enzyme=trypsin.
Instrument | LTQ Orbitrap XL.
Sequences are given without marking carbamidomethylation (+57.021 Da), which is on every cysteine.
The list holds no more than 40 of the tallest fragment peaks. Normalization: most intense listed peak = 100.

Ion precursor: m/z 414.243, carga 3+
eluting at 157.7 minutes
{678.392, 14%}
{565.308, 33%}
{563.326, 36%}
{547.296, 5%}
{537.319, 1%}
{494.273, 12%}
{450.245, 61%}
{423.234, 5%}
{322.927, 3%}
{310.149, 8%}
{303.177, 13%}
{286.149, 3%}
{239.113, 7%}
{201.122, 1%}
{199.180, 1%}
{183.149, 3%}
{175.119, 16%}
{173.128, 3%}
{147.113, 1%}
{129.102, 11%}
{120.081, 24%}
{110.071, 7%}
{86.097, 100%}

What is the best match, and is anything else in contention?
THALAALLFQR (confidence 0.99)

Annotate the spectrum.
86.097 = immonium L/I, 110.071 = immonium H, 120.081 = immonium F, 175.119 = y1, 239.113 = b2, 286.149 = y2-NH3, 303.177 = y2, 310.149 = b3, 423.234 = b4, 450.245 = y3, 494.273 = b5, 547.296 = b6-H2O, 563.326 = y4, 565.308 = b6, 678.392 = b7

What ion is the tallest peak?
m/z 86.097 is immonium L/I: the immonium ion of leucine or isoleucine.

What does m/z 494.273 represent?
The peak at m/z 494.273 is b5: the first 5 residues (THALA), charge 1+.